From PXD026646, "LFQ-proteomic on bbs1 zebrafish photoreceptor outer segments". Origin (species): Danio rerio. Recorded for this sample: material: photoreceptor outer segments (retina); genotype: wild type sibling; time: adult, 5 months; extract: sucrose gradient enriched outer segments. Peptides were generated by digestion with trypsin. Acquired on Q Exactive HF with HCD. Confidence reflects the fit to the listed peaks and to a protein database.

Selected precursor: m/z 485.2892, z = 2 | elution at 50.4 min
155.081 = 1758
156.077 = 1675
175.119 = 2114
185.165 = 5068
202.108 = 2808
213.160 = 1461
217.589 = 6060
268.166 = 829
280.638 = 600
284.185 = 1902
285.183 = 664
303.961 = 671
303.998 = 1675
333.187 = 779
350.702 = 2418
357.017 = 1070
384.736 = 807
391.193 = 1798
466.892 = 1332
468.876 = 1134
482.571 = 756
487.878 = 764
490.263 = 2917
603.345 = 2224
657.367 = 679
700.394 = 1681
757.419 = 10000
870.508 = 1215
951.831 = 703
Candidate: VLGPLVTDR
Estimated probability: 99%
Molecular formula: C43H76N12O13 | Precursor error: -1.7 ppm | Intensity explained: 58% | Bond coverage: 7 of 8 | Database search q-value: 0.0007 | From protein: Synembryn (si:dkey-94f20.4, A0A8M9PWP6) | Residues: 125-133 | Stretches of unproven order: T7-D8
Fragment assignments: GP internal (155.081), y1 (175.119), a2 (185.165), b2 (213.160), LGP internal (268.166), y6(2+) (350.702), y3 (391.193), y4 (490.263), y5 (603.345), y6 (700.394), y7 (757.419), y8 (870.508)